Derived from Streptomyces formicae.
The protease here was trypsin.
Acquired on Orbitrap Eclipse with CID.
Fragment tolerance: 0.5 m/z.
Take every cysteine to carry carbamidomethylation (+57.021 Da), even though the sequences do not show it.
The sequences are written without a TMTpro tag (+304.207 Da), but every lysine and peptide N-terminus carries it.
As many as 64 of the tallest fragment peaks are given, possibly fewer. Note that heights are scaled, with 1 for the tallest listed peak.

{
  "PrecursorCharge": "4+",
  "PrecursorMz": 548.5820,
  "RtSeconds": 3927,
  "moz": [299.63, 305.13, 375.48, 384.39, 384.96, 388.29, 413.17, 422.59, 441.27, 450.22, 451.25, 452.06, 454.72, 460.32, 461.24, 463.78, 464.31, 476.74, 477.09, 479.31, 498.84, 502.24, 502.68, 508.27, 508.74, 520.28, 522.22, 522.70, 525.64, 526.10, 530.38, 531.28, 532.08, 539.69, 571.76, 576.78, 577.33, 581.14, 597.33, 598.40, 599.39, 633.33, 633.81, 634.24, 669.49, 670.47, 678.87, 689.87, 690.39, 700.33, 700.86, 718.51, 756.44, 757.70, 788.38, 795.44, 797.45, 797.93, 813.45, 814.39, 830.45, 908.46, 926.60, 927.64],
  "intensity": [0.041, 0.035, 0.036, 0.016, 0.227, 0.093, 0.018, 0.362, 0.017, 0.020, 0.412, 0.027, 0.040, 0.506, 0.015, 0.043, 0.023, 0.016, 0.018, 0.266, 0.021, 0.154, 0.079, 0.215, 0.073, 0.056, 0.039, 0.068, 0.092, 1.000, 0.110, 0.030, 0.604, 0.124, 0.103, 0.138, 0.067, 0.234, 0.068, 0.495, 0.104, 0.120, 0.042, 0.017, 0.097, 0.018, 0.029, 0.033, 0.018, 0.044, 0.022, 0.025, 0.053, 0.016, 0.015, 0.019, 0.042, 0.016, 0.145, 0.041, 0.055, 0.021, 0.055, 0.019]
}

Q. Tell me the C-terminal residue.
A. Lysine, symbol K.

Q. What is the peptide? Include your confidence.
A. YKDHILGSAFK, 99%

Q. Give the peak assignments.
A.
532.08 → b9^3+
460.32 → b6^3+
598.40 → y2
451.25 → y1
422.59 → b5^3+
479.31 → b7^3+
508.27 → b3^2+ or b8^3+
813.45 → y5
576.78 → b4^2+
633.33 → b5^2+
599.39 → y2 13C
669.49 → y3
520.28 → y7^2+
926.60 → y6
756.44 → y4
463.78 → y6^2+
797.45 → b9^2+
814.39 → y5 13C
689.87 → b6^2+
452.06 → y1 13C
718.51 → b7^2+
927.64 → y6 13C
670.47 → y3 13C